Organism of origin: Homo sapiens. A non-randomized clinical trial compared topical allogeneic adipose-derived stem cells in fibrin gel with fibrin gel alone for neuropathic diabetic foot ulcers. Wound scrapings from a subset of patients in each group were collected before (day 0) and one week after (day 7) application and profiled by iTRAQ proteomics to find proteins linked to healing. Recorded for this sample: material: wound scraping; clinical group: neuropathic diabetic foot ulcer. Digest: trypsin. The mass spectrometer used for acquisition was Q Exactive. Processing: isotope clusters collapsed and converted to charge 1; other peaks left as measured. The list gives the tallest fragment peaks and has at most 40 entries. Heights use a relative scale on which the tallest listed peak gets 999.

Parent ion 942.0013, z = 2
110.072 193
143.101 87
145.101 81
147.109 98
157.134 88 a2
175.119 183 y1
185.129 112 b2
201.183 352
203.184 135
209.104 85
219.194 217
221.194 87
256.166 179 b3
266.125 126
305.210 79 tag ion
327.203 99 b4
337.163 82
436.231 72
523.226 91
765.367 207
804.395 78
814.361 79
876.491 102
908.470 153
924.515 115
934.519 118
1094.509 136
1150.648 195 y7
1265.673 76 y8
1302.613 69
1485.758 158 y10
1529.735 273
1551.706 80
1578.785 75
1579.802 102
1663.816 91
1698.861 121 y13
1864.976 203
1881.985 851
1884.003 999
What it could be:
- ALAAAGYDVEK[iTRAQ8plex]NNSR | probable, 90%
Modified residues: an iTRAQ 8-plex tag on K11 | Elemental formula: C73[13C]7H131N24[15N]O27 | Matched intensity: 19% | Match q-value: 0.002 | Neutral mass: 1881.988 Da